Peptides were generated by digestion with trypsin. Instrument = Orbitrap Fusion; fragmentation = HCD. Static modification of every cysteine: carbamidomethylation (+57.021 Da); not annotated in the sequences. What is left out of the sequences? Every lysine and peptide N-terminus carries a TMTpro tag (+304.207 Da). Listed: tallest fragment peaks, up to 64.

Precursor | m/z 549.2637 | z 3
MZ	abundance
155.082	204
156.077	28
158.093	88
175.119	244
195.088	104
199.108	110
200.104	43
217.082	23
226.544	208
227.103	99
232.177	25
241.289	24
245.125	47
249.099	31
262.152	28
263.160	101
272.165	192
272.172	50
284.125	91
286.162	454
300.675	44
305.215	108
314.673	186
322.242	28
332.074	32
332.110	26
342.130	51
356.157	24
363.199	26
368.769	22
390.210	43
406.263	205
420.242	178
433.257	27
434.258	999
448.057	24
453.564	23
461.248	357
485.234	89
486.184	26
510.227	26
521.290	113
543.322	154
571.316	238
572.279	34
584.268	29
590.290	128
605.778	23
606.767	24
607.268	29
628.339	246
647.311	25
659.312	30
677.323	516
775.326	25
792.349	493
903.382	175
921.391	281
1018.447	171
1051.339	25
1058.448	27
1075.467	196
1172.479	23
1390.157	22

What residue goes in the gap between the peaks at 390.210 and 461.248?
The match is alanine (A): gap 71.038, residue mass 71.037.

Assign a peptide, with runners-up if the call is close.
EHGPEDSEAQSR, probability 0.99

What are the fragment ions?
ion	m/z
y1	175.119
y2	262.152
y3	390.210
y4	461.248
y5	590.290
y6	677.323
y7	792.349
y8	921.391
y9	1018.447
y10	1075.467
y11++	606.767
b1	434.258
b2	571.316
b2++	286.162
b3	628.339
b3++	314.673
b4++	363.199
b6++	485.234
y1-NH3	158.093
y2-NH3	245.125
y5-H2O	572.279
y6-H2O	659.312
y7-NH3	775.326
y8-H2O	903.382
y10-NH3	1058.448
b8-H2O++	584.268
a1	406.263
a2	543.322
GP internal	155.082
HG internal	195.088
PE-CO internal	199.108
AQ internal	200.104
SE internal	217.082
PE internal	227.103
GPE internal	284.125
EDS internal	332.110
PED internal	342.130
cleaved tag	305.215
y11++ isotope	607.268

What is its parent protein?
Large subunit GTPase 1 homolog (Lsg1, Q5BJT6), residues 335 to 346.

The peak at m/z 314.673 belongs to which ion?
The ion b3++ gives the peak at m/z 314.673; it corresponds to the first 3 residues (EHG), charge 2+.

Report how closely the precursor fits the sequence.
Theoretical m/z = 549.2628, thus error = +1.7 ppm.

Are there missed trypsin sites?
None were missed.